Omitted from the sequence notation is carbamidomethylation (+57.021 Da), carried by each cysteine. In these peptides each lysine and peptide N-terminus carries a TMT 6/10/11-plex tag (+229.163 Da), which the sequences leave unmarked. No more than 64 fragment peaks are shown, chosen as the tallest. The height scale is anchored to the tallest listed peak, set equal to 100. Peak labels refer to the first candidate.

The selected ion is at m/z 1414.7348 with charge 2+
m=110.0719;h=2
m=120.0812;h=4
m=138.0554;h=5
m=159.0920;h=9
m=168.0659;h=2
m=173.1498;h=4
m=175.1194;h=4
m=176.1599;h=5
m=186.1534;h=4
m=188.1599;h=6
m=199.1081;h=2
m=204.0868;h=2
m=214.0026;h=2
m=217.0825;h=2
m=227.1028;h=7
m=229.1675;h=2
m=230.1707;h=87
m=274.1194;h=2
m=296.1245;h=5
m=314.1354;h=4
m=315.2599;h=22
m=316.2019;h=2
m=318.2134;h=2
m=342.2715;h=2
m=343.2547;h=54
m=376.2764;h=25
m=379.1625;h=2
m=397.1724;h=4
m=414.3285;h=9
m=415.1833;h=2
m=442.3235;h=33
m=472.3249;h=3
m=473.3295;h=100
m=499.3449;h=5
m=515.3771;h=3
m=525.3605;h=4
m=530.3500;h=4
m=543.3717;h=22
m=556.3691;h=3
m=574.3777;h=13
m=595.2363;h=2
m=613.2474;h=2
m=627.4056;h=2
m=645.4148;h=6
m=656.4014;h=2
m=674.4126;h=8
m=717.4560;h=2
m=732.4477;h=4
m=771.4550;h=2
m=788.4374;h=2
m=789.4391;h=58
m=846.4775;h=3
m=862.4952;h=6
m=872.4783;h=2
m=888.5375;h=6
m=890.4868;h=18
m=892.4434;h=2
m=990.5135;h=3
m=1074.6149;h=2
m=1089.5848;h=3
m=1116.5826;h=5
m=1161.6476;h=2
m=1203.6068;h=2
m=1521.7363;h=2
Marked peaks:
y1 +K 376.2764
y2 +P 473.3295
y3 +T 574.3777
y4 +A 645.4148
y5 +S 732.4477
y7 +VG 888.5375
y8 +W 1074.6149
y9 +S 1161.6476
b1 +L 343.2547
b2 +V 442.3235
b3 +T 543.3717
b4 +M 674.4126
b5 +D 789.4391
b6 +T 890.4868
b8 +PE 1116.5826
b9 +S 1203.6068
y3-H2O 556.3691
y4-H2O 627.4056
y6-H2O 771.4550
b3-H2O 525.3605
b4-H2O 656.4014
b6-H2O 872.4783
a1 315.2599
a2 414.3285
a3 515.3771
a6 862.4952
internal TP 199.1081
internal DT 217.0825
internal PE 227.1028
internal SW 274.1194
internal DTP-H2O 296.1245
internal DTP 314.1354
internal TPES 415.1833
imm F 120.0812
imm W 159.0920
whole tag 230.1707
Best match: LVTMDTPESTSEFSWVGSATPK [0.99]
Mass error: +6.9 ppm; Share of listed intensity explained: 87%; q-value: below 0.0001; Species: Mus musculus; Order taken from the database: P7-E8, T10-F13, V16-G17

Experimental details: The sample was taken from Mus musculus. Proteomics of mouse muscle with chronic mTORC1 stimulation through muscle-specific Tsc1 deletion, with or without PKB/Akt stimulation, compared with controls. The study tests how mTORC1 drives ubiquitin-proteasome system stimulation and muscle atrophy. Sample details: material: skeletal muscle. The peptides result from digestion with trypsin. Spectra from Q Exactive HF.